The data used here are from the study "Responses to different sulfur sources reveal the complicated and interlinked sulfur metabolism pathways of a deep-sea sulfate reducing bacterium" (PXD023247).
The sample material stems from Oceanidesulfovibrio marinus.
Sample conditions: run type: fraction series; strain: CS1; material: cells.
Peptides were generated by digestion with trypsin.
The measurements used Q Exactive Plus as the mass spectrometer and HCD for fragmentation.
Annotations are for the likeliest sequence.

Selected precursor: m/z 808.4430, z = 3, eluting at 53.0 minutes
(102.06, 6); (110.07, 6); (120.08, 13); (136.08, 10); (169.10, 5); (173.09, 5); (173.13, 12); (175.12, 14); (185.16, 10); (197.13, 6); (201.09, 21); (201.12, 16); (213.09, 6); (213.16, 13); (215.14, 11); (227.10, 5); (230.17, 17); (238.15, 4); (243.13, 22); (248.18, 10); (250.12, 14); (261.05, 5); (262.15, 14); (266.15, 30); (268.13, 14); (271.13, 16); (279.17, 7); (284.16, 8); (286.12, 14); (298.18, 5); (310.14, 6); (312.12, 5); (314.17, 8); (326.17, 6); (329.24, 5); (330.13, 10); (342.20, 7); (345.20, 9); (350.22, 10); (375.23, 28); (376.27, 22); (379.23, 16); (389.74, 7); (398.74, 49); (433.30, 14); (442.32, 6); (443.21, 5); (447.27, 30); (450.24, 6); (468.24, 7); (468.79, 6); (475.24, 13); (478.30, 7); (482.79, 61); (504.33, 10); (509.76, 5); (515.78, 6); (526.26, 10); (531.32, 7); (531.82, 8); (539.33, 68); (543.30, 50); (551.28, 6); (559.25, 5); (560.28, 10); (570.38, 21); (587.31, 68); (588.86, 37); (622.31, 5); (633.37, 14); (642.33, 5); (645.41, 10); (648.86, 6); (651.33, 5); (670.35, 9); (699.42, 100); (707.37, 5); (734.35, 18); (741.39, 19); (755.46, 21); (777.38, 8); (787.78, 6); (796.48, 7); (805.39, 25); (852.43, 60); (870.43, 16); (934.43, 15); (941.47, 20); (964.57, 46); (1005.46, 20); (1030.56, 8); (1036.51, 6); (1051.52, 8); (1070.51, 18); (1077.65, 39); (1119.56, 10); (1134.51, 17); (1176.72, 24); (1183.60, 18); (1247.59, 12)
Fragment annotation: 699.42: b4; 587.31: y5; 964.57: b7; 1077.65: b8; 266.15: PPA internal; 375.23: y3; 805.39: y7; 1176.72: b9; 570.38: b3; 1005.46: y9; 941.47: y9-CH4SO; 741.39: y7-CH4SO; 734.35: y6; 1070.51: y10-CH4SO; 1183.60: y11-CH4SO; 230.17: tag ion; 1134.51: y10; 870.43: y8-CH4SO; 379.23: PPAL internal; 934.43: y8; 175.12: y1; 262.15: y2; 1247.59: y11; 330.13: EAE internal; 670.35: y6-CH4SO; 314.17: LEA internal; 342.20: VLE internal; 796.48: b5; 468.24: LQEP internal; 478.30: PPALV internal; 326.17: PDL internal; 102.06: immonium E; 442.32: b2; 312.12: EAE-H2O internal; 329.24: b1; 443.21: LEAE internal
First choice: [+229.1629]-VLQEPPALVLEAEAM[+15.9949]PDLSR
Confidence: 99%
Mods: a TMT 6/10/11-plex tag on the N-terminus and oxidation on M15; Error: +3.8 ppm; Bonds covered: 17 of 19; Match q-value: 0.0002; Protein match: Restriction endonuclease subunit R (E8L03_10900, A0ABX6NGR6); Taxon: Oceanidesulfovibrio marinus; Observed mass: 2422.307 Da; Stretches of unproven order: P6-A7, P16-D17